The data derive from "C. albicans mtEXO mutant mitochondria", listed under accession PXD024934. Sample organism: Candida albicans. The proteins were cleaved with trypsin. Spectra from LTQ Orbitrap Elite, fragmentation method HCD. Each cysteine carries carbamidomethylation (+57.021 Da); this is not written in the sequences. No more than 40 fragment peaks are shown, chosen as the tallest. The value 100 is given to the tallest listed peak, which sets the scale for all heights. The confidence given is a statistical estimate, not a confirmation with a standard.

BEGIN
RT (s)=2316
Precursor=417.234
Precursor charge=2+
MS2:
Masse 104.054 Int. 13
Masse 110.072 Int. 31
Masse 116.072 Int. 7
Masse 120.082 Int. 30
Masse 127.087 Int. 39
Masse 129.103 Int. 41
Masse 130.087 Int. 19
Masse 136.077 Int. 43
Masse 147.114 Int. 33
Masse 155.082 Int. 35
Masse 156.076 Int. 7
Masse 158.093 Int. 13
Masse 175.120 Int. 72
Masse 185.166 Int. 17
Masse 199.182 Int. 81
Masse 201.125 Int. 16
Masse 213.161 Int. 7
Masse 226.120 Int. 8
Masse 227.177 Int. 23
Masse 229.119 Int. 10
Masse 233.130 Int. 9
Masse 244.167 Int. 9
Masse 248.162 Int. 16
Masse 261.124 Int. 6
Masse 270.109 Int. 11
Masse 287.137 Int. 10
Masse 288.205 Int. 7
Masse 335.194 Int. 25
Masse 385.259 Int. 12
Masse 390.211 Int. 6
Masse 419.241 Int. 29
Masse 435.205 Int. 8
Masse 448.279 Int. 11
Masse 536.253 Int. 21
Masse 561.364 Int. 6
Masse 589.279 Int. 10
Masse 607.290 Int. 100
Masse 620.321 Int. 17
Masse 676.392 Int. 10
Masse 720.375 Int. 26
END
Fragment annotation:
104.054 → imm. M
158.093 → y(1)-NH3
175.120 → y(1)
199.182 → a(2)
227.177 → b(2)
287.137 → y(2)-NH3
435.205 → y(3)
536.253 → y(4)
589.279 → y(5)-H2O
607.290 → y(5)
720.375 → y(6)
Top candidate: LLATMER [near certain]
Molecular formula: C35H64N10O11S
Theoretical neutral mass: 832.4477 Da
Intensity explained: 42%
Cleavages seen: 5 of 6
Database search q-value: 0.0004
Protein match: Acetyl-CoA carboxylase (ACC1, A0A1D8PRR7)
Protein positions: 2079-2085
Organism: Candida albicans
Measured neutral mass: 832.453 Da
Order taken from the database: M5-E6